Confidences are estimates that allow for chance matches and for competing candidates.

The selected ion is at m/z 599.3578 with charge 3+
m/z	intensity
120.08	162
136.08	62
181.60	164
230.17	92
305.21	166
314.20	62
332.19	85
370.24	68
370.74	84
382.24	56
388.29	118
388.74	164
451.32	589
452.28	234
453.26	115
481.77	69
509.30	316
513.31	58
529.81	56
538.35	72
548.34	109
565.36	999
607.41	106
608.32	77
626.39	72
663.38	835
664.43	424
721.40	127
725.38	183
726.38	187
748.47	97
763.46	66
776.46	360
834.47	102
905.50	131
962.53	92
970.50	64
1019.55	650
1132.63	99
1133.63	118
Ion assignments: 451.32 -> y1 +K(tmtpro); 565.36 -> y2 +N; 664.43 -> y3 +V; 452.28 -> b1 +(tmtpro)-F; 509.30 -> b2 +G; 663.38 -> b4 +PG; 776.46 -> b5 +L; 905.50 -> b6 +E; 962.53 -> b7 +G; 1019.55 -> b8 +G; 1132.63 -> b9 +L; 548.34 -> y2-17; 748.47 -> a5; 120.08 -> imm. F; 305.21 -> tag ion; 1133.63 -> b9+i
Leading candidate: (tmtpro)-FGPGLEGGLVNK(tmtpro) (prob. 99%)
PTMs: a TMTpro tag on the N-terminus and a TMTpro tag on K12
Chemical formula: C70[13C]14H136N16[15N]4O22
Calculated monoisotopic mass: 1795.0489 Da
Precursor error: +1.5 ppm
Bonds covered: 10 of 11
Organism: Mus musculus
Precursor neutral mass: 1795.052 Da

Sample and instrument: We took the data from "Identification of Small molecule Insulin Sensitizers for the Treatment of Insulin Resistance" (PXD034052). Material from Mus musculus was analysed. Sample details: multiplex: pooled TMTpro-16plex channels of mixed experimental conditions. The enzyme used for digestion was trypsin. Mass spectrometer: Orbitrap Eclipse. Fragmentation method: HCD.